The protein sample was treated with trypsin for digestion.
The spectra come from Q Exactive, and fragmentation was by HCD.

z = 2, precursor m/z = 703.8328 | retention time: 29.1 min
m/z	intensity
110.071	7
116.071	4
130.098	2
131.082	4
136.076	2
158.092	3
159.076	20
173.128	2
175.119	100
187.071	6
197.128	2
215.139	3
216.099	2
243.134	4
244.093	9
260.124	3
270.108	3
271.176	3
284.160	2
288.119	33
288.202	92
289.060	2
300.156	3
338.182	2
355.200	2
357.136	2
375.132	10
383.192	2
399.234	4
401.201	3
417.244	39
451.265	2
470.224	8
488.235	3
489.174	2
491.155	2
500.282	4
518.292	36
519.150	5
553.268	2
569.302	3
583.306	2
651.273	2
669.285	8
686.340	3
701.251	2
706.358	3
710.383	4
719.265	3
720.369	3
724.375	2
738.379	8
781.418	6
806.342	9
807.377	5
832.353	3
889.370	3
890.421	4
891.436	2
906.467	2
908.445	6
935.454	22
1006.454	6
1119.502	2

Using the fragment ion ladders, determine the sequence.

Precursor m/z 703.8328, charge 2+, neutral mass 1405.651 Da.

Series: y; read from: C-terminus; start: water plus a proton (19.018):
y1 175.119: +156.101 = R
y2 288.202: +113.083 = L/I
y3 417.244: +129.042 = E
y4 518.292: +101.048 = T
y5 669.285: +150.993 = C(+47.98)
y6 806.342: +137.057 = H
y8 1006.454: +200.112 = tentatively L/I + S, or T + V, order unknown
Taking the last y ion from MH+ leaves 400.20 = an open gap

Here is the b series, read from the N-terminus and starting from a proton (1.007):
b2 159.076: +158.069 = tentatively A + S, or G + T, order unknown
b3 288.119: +129.043 = E
b4 401.201: +113.082 = L/I
b5 488.235: +87.034 = S
b7 738.379: +250.144 = tentatively H + L/I, order unknown
b8 889.370: +150.991 = C(+47.98)

Across the two ladders, b 488.235 to the complement of y 806.342: 113.09 = L/I

Partial sequence: (158.069 Da)ELSLHC[+47.9847]TELR. L = Leu or Ile.

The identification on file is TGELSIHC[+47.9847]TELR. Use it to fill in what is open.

Gap 158.069 -> TG (158.069)
Whole peptide: calculated 1405.651 Da, measured 1405.651.

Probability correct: 90%
Marked peaks:
m/z 175.119: y1 +R
m/z 288.202: y2 +L
m/z 417.244: y3 +E
m/z 518.292: y4 +T
m/z 669.285: y5 +C[+47.9847]
m/z 806.342: y6 +H
m/z 1006.454: y8 +SI
m/z 159.076: b2 +TG
m/z 288.119: b3 +E
m/z 401.201: b4 +L
m/z 488.235: b5 +S
m/z 738.379: b7 +IH
m/z 889.370: b8 +C[+47.9847]
m/z 158.092: y1-NH3
m/z 271.176: y2-NH3
m/z 399.234: y3-H2O
m/z 500.282: y4-H2O
m/z 651.273: y5-H2O
m/z 270.108: b3-H2O
m/z 383.192: b4-H2O
m/z 470.224: b5-H2O
m/z 583.306: b6-H2O
m/z 720.369: b7-H2O
m/z 131.082: a2
m/z 260.124: a3
m/z 710.383: a7
m/z 187.071: internal GE
m/z 215.139: internal EL-CO
m/z 243.134: internal EL
m/z 289.060: internal HC[+47.9847]
m/z 300.156: internal GEL
m/z 338.182: internal SIH
m/z 451.265: internal LSIH
m/z 489.174: internal SIHC[+47.9847]
m/z 519.150: internal HC[+47.9847]TE
m/z 110.071: immonium H